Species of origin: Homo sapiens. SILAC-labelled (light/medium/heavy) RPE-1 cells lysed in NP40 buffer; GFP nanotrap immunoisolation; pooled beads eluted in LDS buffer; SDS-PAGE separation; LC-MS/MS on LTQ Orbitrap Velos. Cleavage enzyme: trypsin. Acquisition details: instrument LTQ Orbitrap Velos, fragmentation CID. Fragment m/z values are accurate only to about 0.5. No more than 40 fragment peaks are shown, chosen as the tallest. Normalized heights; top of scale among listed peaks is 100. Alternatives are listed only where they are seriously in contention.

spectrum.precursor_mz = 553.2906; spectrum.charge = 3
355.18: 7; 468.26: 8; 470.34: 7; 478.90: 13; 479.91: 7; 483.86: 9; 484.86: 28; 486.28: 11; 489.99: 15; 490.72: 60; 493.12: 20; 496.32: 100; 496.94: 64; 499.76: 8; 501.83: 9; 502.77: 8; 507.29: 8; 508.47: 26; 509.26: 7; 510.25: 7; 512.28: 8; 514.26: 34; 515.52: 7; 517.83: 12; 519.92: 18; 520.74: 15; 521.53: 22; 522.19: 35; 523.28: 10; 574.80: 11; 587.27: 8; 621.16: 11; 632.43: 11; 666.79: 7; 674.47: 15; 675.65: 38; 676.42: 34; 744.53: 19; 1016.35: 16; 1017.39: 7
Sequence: VAHSDK(+4.03)PGSTSTASFR(+6.02) (99%)
Mods: a SILAC label on K6 and a heavy SILAC label on R16
Elemental formula: C63[13C]6H106[2H]4N22O25
Share of listed intensity explained: 32%
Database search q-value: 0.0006
Organism: Homo sapiens
Precursor neutral mass: 1656.850 Da
Peak labels: 468.26 y4-H2O | 483.86 b10-H2O++ | 486.28 y4 | 496.94 y14+++ | 499.76 y10-H2O++ | 510.25 b5 | 574.80 y11++ | 587.27 y5 | 632.43 y12++ | 666.79 y13-H2O++ | 674.47 y6 | 675.65 y13++ | 744.53 y14++ | 1016.35 y10 | 1017.39 y10 isotope